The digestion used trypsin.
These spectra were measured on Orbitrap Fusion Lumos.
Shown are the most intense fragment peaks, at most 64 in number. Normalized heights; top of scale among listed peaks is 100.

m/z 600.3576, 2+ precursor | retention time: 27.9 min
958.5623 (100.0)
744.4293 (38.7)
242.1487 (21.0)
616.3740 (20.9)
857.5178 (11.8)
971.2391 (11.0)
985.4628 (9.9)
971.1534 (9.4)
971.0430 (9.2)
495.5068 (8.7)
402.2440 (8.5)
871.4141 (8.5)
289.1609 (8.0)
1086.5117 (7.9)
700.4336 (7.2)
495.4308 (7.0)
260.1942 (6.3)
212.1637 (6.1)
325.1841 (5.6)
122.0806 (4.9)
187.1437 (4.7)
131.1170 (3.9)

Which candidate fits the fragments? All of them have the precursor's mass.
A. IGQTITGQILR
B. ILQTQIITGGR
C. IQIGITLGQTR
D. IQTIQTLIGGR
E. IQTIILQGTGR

Chosen: D (IQTIQTLIGGR). Tally of matched b and y ions: 0 for A, 3 for B, 2 for C, 7 for D and 4 for E.

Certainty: 99%
Fragment assignments: 242.1487 b2; 289.1609 y3; 325.1841 b3-H2O; 402.2440 y4; 616.3740 y6; 744.4293 y7; 857.5178 y8; 958.5623 y9